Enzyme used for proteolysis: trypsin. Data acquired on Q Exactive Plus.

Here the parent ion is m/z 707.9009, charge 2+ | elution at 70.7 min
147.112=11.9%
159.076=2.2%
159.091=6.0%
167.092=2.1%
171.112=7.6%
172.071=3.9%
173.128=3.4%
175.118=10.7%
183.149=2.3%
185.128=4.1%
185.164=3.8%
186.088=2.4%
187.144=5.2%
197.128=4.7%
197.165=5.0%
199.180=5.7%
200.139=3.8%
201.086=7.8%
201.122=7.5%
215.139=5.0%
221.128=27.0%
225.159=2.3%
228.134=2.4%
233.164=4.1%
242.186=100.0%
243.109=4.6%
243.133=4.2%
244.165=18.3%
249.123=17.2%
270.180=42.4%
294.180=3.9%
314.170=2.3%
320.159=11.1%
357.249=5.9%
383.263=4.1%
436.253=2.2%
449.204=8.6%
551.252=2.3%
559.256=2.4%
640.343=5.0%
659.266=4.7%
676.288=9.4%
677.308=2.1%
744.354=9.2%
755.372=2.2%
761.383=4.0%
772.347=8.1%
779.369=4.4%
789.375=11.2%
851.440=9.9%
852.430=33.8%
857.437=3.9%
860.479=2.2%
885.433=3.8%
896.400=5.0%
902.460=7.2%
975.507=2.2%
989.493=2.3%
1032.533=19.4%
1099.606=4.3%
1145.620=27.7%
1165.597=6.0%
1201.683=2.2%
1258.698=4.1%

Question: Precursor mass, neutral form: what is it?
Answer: 1413.787 Da, where the mass equals 2 times (m/z − 1.00728).

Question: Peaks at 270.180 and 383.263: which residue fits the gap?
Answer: The gap is 113.083, which matches leucine or isoleucine (L/I), residue mass 113.084.

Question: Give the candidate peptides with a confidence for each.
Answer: (+57.02)-VLIGDEFNLLPK, 85%

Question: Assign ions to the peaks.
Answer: 242.186: a2; 270.180: b2; 1145.620: y10; 1032.533: y9; 244.165: y2; 147.112: y1; 171.112: int. IG; 357.249: y3; 1258.698: y11; 383.263: b3; 200.139: int. NL-CO; 228.134: int. NL; 975.507: y8; 860.479: y7

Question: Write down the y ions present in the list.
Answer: y1, y2, y3, y7, y8, y9, y10 and y11.

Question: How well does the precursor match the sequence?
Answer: Calculated m/z 707.9007 implies an error of +0.3 ppm.